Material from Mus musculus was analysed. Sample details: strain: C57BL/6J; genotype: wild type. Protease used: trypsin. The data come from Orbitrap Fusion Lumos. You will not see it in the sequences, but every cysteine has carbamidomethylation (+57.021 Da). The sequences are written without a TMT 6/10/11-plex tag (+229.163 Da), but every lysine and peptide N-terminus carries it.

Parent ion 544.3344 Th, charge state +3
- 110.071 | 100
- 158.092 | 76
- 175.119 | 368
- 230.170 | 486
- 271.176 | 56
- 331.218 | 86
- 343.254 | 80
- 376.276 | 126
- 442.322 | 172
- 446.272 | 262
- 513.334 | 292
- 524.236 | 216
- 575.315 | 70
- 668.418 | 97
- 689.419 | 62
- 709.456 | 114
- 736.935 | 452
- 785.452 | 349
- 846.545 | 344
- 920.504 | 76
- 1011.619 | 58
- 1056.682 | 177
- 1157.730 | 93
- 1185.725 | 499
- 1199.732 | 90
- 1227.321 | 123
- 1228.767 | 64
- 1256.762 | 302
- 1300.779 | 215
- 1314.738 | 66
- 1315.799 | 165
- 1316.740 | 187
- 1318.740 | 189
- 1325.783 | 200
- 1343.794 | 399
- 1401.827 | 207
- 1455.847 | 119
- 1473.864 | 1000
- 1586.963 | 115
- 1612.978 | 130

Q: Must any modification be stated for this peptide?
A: None to report.

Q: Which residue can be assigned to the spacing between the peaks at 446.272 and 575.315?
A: Observed difference: 129.043. Matching residue: glutamate (E). Residue mass: 129.043.

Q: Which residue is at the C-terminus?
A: Arginine (R).

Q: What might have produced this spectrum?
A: {"TTGKPIEASIR": "99%"}

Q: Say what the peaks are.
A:
* 158.092 = y1-17
* 175.119 = y1
* 230.170 = tag ion
* 271.176 = y2-17
* 331.218 = b1
* 446.272 = y4
* 575.315 = y5
* 785.452 = y7
* 846.545 = b4
* 1056.682 = b6
* 1157.730 = a7
* 1185.725 = b7
* 1199.732 = y9
* 1228.767 = a8
* 1256.762 = b8
* 1300.779 = y10
* 1315.799 = a9
* 1325.783 = b9-18
* 1343.794 = b9

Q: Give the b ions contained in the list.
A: b1, b4, b6, b7, b8 and b9.

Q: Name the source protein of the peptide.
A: Annexin A6 (Anxa6, P14824), residues 221 to 231; number of other genes with the same peptide: 1.

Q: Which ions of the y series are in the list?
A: y1, y4, y5, y7, y9 and y10.